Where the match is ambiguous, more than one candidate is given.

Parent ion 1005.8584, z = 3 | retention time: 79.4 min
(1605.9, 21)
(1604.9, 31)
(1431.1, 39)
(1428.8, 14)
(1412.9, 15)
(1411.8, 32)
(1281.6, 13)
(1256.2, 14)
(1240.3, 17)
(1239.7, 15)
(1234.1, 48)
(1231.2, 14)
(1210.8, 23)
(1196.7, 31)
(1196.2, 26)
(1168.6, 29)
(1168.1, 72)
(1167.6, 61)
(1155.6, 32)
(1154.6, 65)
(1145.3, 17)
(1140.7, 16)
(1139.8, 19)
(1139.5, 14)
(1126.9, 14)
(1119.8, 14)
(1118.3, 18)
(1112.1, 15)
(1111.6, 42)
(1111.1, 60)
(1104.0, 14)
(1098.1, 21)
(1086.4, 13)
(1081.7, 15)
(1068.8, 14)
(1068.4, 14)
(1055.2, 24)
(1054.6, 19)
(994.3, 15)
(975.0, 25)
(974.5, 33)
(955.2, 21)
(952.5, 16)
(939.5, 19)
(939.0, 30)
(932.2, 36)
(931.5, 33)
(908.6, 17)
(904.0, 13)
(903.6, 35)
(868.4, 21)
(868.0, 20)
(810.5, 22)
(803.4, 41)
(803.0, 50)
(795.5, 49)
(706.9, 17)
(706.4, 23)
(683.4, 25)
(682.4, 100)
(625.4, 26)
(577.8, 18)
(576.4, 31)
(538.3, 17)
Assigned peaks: 538.3 y2; 625.4 y3; 682.4 y4; 795.5 y5; 908.6 y6; 1139.8 y8; 1210.8 y9; 1281.6 y10; 1604.9 y13; 803.0 y13^2; 931.5 y15^2; 1104.0 y19^2; 1256.2 y22^2; 576.4 b3; 810.5 b5; 1154.6 b9; 577.8 b9^2; 1411.8 b11; 868.4 b14^2; 903.6 b15^2; 939.0 b16^2; 974.5 b17^2; 1054.6 b18^2; 1111.1 b19^2; 1167.6 b20^2; 1196.2 b21^2; 1239.7 b22^2; 683.4 y4 isotope; 1140.7 y8 isotope; 1155.6 b9 isotope; 1412.9 b11 isotope; 1605.9 y13 isotope
Best candidate: [TMTpro]-SLAPHGGTEPC[Carbamidomethyl]PPEAAAC[Carbamidomethyl]LLGSSK[TMTpro]
Est. probability: 99%
Next best: none found
Mods: a TMTpro tag on the N-terminus, carbamidomethylation on C11, carbamidomethylation on C18 and a TMTpro tag on K24
Monoisotopic mass: 3014.5451 Da
Mass error: +2.7 ppm
Bonds covered: 14 of 23
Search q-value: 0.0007

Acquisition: Species: Macaca mulatta. Adult male rhesus macaques consumed daily THC edibles with stepwise dose increases, then stopped THC; each animal served as its own control. Seminal fluid was sampled before THC, at moderate and heavy THC doses, and after discontinuation, and compared by TMT quantitative proteomics. Recorded for this sample: run type: fraction series; material: seminal fluid; mixed conditions: pre-THC, moderate THC, heavy THC and post-discontinuation samples plus pooled reference. The peptides result from digestion with trypsin. Mass spectrometer: Orbitrap Fusion. Expect fragment mass errors of up to 0.5 m/z.